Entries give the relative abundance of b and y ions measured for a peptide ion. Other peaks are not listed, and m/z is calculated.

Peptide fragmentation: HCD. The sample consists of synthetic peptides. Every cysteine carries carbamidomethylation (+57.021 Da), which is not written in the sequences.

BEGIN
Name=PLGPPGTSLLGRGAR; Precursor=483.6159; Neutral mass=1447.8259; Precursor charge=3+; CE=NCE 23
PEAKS
175.12 = 1 y1
211.14 = 12 b2
268.17 = 5 b3
365.22 = 1 b4
465.78 = 1 y9²⁺
494.29 = 1 y10²⁺
542.81 = 8 y11²⁺
591.34 = 14 y12²⁺
619.85 = 100 y13²⁺
637.86 = 1 b14²⁺
676.39 = 22 y14²⁺
END

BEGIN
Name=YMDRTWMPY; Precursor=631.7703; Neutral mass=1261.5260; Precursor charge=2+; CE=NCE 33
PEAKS
182.08 = 3 y1
279.13 = 100 y2
295.11 = 1 b2
410.17 = 3 y3
427.19 = 1 b6²⁺
541.23 = 1 b8²⁺
566.24 = 4 b4
667.29 = 4 b5
853.37 = 25 b6
968.43 = 9 y7
984.41 = 66 b7
1099.47 = 3 y8
END

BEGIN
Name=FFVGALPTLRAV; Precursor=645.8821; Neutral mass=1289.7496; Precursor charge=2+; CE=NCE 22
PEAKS
118.09 = 1 y1
189.12 = 1 y2
295.14 = 50 b2
328.71 = 1 y6²⁺
345.22 = 3 y3
385.25 = 1 y7²⁺
394.21 = 17 b3
420.77 = 1 y8²⁺
449.28 = 1 y9²⁺
451.23 = 4 b4
458.31 = 1 y4
498.81 = 23 y10²⁺
522.27 = 18 b5
551.82 = 3 b10²⁺
559.36 = 2 y5
572.35 = 3 y11²⁺
587.34 = 5 b11²⁺
635.36 = 39 b6
656.41 = 100 y6
732.41 = 1 b7
769.49 = 19 y7
833.46 = 1 b8
840.53 = 7 y8
897.55 = 34 y9
946.54 = 1 b9
996.62 = 20 y10
1102.64 = 1 b10
1143.69 = 1 y11
1173.68 = 1 b11
END

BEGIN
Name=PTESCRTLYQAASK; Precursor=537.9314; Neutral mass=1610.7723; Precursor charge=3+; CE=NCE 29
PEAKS
147.11 = 16 y1
199.11 = 16 b2
234.14 = 13 y2
305.18 = 4 y3
328.15 = 2 b3
376.22 = 4 y4
473.23 = 6 b8²⁺
504.28 = 3 y5
554.76 = 3 b9²⁺
618.79 = 8 b10²⁺
642.82 = 22 y11²⁺
654.31 = 11 b11²⁺
667.34 = 7 y6
689.82 = 4 b12²⁺
707.34 = 67 y12²⁺
757.87 = 100 y13²⁺
END

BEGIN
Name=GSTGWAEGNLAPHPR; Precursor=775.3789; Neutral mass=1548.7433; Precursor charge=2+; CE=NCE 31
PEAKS
175.12 = 7 y1
272.17 = 51 y2
303.13 = 4 b4
409.23 = 5 y3
489.21 = 10 b5
506.28 = 90 y4
531.28 = 3 y10²⁺
560.25 = 11 b6
577.32 = 39 y5
624.32 = 9 y11²⁺
652.83 = 10 y12²⁺
689.29 = 4 b7
690.40 = 15 y6
703.35 = 13 y13²⁺
804.45 = 14 y7
861.47 = 72 y8
990.51 = 68 y9
1061.55 = 100 y10
1247.63 = 12 y11
1278.59 = 14 b13
1304.65 = 10 y12
END

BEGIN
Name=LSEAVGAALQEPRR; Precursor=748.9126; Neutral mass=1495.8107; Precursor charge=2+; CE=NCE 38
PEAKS
175.12 = 100 y1
201.12 = 89 b2
330.17 = 56 b3
401.20 = 72 b4
428.27 = 92 y3
435.25 = 8 y7²⁺
470.77 = 11 y8²⁺
499.28 = 35 y9²⁺
500.27 = 8 b5
548.81 = 29 y10²⁺
557.32 = 11 y4
584.33 = 73 y11²⁺
628.33 = 7 b7
648.85 = 24 y12²⁺
685.37 = 53 y5
692.37 = 42 y13²⁺
699.37 = 10 b8
798.46 = 20 y6
869.50 = 16 y7
940.53 = 27 y8
997.55 = 95 y9
1096.62 = 23 y10
1167.66 = 12 y11
1296.70 = 4 y12
1322.71 = 13 b13
1383.73 = 5 y13
END

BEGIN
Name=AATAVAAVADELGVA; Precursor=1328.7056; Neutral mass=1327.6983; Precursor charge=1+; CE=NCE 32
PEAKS
143.08 = 2 b2
189.12 = 1 y2
244.13 = 9 b3
315.17 = 33 b4
359.23 = 1 y4
414.23 = 54 b5
485.27 = 77 b6
488.27 = 1 y5
556.31 = 100 b7
655.38 = 42 b8
726.41 = 11 b9
841.44 = 7 b10
970.48 = 9 b11
1083.57 = 1 b12
1140.59 = 1 b13
END